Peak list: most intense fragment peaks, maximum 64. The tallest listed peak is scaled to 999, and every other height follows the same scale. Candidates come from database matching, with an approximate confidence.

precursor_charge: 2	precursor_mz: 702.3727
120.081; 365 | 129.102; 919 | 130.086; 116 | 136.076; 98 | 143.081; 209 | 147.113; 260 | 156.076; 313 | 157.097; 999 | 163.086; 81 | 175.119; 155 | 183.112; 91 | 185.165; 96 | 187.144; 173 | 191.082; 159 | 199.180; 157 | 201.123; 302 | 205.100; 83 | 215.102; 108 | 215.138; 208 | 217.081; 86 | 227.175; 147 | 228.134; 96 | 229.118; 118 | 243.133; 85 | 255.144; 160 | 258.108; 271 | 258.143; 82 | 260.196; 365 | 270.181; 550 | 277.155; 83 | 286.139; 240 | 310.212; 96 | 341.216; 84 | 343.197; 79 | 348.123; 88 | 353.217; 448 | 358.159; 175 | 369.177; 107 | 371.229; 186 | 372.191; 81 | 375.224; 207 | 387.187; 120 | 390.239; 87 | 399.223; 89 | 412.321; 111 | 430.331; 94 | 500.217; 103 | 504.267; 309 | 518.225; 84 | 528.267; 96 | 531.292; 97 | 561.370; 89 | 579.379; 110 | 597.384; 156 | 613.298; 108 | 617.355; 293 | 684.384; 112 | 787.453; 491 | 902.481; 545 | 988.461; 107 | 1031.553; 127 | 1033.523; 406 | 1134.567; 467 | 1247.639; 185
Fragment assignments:
* 147.113 = y1 +K
* 260.196 = y2 +I
* 375.224 = y3 +D
* 504.267 = y4 +E
* 617.355 = y5 +I
* 787.453 = y7 +GL
* 902.481 = y8 +D
* 1033.523 = y9 +M
* 1134.567 = y10 +T
* 157.097 = b1 +(+43.01)-I
* 270.181 = b2 +L
* 371.229 = b3 +T
* 130.086 = y1-NH3
* 353.217 = b3-H2O
* 129.102 = a1
* 187.144 = int LT-CO
* 199.180 = int LI-CO
* 201.123 = int DI-CO
* 215.138 = int LT
* 227.175 = int LI
* 229.118 = int DI
* 243.133 = int IE
* 286.139 = int DGL
* 348.123 = int TMD
* 358.159 = int IED
* 399.223 = int DGLI
Match: (+43.01)-ILTMDGLIEDIK, 99%
Mass error: -4.9 ppm; Explained intensity: 64%; Bond coverage: 10 of 11; Protein's organism: Homo sapiens; Measured neutral mass: 1402.731 Da; Residues the ladder does not order: G6-L7

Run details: Taxonomy: Homo sapiens. Recorded for this sample: run type: fraction series; strain: HEK293; material: cells; dose: 250 µg peptide; fraction: 01. Digestion protease: trypsin. Fragmented using HCD.